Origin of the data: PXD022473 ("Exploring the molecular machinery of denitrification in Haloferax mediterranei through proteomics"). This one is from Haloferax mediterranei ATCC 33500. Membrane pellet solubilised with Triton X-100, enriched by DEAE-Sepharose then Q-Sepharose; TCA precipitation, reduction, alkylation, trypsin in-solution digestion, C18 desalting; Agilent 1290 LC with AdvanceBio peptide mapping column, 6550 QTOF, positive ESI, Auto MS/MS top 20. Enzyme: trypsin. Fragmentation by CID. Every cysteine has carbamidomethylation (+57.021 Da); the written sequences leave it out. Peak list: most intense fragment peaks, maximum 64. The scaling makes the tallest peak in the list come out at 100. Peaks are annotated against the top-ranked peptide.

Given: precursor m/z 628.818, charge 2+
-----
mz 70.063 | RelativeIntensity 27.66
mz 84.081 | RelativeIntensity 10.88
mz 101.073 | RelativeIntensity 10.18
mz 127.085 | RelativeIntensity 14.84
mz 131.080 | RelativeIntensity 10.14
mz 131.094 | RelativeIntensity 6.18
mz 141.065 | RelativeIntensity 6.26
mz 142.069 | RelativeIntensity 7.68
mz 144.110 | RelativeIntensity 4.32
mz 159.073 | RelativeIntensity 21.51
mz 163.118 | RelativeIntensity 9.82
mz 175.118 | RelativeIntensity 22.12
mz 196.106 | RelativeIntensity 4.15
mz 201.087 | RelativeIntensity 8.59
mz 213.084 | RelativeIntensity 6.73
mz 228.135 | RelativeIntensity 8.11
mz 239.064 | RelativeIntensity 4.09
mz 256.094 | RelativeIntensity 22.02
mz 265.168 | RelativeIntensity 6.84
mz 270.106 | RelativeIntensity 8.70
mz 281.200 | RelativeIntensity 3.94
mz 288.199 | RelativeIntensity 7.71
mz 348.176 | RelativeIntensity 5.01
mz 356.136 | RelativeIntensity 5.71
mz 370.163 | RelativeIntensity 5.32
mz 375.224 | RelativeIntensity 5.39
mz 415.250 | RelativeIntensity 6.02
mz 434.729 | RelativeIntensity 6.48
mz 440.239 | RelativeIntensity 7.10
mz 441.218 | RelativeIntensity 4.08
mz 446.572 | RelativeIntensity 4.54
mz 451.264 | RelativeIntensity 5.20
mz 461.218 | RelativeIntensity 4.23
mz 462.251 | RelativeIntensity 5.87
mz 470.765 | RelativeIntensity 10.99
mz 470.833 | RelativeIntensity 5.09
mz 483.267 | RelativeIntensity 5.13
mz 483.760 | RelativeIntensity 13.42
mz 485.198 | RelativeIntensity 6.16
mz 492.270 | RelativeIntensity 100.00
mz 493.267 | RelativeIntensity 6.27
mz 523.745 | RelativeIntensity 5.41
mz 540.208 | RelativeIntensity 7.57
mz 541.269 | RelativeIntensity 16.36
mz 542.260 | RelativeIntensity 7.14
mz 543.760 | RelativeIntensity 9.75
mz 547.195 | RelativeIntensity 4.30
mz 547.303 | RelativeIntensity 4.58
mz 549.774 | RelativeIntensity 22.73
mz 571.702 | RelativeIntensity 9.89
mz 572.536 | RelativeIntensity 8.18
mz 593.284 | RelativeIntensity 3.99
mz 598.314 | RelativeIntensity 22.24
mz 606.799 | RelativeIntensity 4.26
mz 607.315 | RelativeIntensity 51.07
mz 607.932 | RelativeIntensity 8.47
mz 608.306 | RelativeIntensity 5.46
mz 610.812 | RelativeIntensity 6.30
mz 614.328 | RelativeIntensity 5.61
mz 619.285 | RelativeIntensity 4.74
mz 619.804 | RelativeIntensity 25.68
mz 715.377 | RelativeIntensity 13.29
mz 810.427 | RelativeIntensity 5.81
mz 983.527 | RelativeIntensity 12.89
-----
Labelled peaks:
mz,ion
70.063,P immonium
131.080,a2
141.065,b2-18
159.073,b2
175.118,y1
213.084,int(DP)
256.094,b3-18
288.199,y2
434.729,y6-18(2+)
451.264,y3
483.267,y7-18(2+)
483.760,y7-17(2+)
492.270,y7(2+)
541.269,y8-17(2+)
542.260,b5
549.774,y8(2+)
614.328,y4
619.804,parent-18(2+)
715.377,y5
983.527,y7
Proposed peptide: GTDPK[Carbamyl]TYYIR (confidence 90%)
Modified residues: carbamylation on K5; Matched intensity: 50%; Source protein: 4Fe-4S dicluster domain-containing protein (hmoA, I3R6N9); Residues: 200-209; Residues the ladder does not order: G1-T2, P4-K5